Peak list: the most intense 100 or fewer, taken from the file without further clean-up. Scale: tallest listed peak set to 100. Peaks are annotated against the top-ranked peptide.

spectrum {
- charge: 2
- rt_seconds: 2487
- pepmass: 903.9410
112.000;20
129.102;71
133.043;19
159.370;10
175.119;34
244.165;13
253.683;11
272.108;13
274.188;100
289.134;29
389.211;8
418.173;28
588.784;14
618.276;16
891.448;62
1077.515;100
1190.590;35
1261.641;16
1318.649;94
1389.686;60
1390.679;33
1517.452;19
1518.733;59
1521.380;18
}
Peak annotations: 175.119 is y1 | 274.188 is y2 | 389.211 is y3 | 891.448 is y7 | 1077.515 is y9 | 1190.590 is y10 | 1261.641 is y11 | 1318.649 is y12 | 1389.686 is y13 | 1518.733 is y14 | 289.134 is b2 | 418.173 is b3 | 272.108 is b2-NH3 | 133.043 is a1 | 618.276 is int. PLYED | 1390.679 is y13+i
Match: C[Carbamidomethyl]KEAGALGEPLYEDVR
Certainty: 0.99
Lower-ranked matches: none in contention
Mods: carbamidomethylation on C1; Formula: C77H123N21O27S; Calculated mass: 1805.8618 Da; Precursor error: +3.1 ppm; Intensity explained: 80%; Cleavages seen: 10 of 15; Measured neutral mass: 1805.867 Da; Order taken from the database: C1-K2, G8-E9, P10-E13

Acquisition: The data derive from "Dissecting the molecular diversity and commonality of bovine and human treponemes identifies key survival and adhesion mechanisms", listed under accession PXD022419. Experimental condition: organism: Treponema pedis; material: cell pellet. Proteolytic enzyme: trypsin. The instrument in this experiment was Q Exactive.